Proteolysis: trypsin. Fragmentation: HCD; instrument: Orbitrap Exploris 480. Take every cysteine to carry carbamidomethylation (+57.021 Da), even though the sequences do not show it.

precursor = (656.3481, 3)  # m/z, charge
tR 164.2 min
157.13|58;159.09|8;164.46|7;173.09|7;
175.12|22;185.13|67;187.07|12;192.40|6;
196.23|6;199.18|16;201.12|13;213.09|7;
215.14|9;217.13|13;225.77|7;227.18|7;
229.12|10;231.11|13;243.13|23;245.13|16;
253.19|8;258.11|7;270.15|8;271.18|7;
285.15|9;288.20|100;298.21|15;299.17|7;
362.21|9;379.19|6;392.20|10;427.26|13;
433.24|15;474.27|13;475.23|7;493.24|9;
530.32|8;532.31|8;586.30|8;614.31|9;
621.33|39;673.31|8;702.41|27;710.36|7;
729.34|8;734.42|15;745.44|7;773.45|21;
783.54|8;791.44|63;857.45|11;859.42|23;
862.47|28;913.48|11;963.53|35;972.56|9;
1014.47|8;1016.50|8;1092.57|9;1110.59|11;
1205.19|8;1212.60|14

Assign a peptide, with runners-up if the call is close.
{"ALIEADPFFTAGLFADIR": "99%"}

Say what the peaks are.
157.13	a2
173.09	internal TA
175.12	y1
185.13	b2
187.07	internal AD
199.18	internal LI-CO
201.12	internal DI-CO
213.09	internal DP
215.14	internal IE-CO
217.13	internal PF-CO
227.18	internal LI
229.12	internal DI
243.13	internal IE
245.13	internal PF
271.18	y2-NH3
288.20	y2
298.21	b3
392.20	internal PFF
427.26	b4
474.27	y4
621.33	y5
734.42	y6
791.44	y7
857.45	b8
862.47	y8
963.53	y9
1092.57	y10-H2O
1110.59	y10

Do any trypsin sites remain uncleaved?
No.

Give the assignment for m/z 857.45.
m/z 857.45 corresponds to b8, i.e. the first 8 residues (ALIEADPF), charge 1+.

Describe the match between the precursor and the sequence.
The calculated m/z is 656.3473, so the error is +1.2 ppm.

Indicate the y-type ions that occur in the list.
y1, y2, y4, y5, y6, y7, y8, y9 and y10.